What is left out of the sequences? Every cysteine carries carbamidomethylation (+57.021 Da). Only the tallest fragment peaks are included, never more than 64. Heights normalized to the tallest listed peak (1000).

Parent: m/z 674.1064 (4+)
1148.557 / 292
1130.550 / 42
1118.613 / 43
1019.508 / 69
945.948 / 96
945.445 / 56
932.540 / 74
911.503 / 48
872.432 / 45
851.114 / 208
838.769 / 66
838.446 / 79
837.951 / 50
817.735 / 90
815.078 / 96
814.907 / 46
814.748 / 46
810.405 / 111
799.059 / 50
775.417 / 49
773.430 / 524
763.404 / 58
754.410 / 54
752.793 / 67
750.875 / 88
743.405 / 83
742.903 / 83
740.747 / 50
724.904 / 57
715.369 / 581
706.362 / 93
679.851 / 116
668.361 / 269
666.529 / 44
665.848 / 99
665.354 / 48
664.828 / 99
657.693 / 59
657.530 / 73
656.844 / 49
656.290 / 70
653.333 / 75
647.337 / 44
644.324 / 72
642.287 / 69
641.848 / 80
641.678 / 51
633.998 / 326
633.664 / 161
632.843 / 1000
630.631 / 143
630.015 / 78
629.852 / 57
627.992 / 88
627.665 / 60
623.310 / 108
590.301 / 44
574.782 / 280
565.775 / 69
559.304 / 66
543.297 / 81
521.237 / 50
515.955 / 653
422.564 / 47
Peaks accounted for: 515.955 -> y15 3+ | 565.775 -> b11-H2O 2+ | 574.782 -> b11 2+ | 623.310 -> b12 2+ | 632.843 -> y12 2+ | 668.361 -> y13 2+ | 679.851 -> b13 2+ | 706.362 -> b14-H2O 2+ | 715.369 -> b14 2+ | 724.904 -> y14 2+ | 740.747 -> y21 3+ | 773.430 -> y15 2+ | 837.951 -> y16 2+ | 838.446 -> y16 2+ isotope | 851.114 -> y24 3+ | 1019.508 -> b10 | 1130.550 -> b11-H2O | 1148.557 -> b11
Peptide: AASDEPHLVVEPLAPPPGAKAGERVW
ID confidence: fairly high
Alternative assignments: none in contention
Molecular formula: C122H189N33O36; Monoisotopic mass: 2692.3973 Da; Cleavages seen: 7 of 25; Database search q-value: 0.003; From protein: Glutamyl-tRNA(Gln) amidotransferase subunit C, chloroplastic/mitochondrial (GATC, A0A2K3DGR2); Position in protein: 253-278; Organism: Chlamydomonas reinhardtii; Observed mass: 2692.396 Da

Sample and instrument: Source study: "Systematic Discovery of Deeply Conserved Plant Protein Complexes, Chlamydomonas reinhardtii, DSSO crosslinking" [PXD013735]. Derived from Chlamydomonas reinhardtii. The protease used was chymotrypsin. Spectra were recorded on Orbitrap Fusion Lumos using CID fragmentation.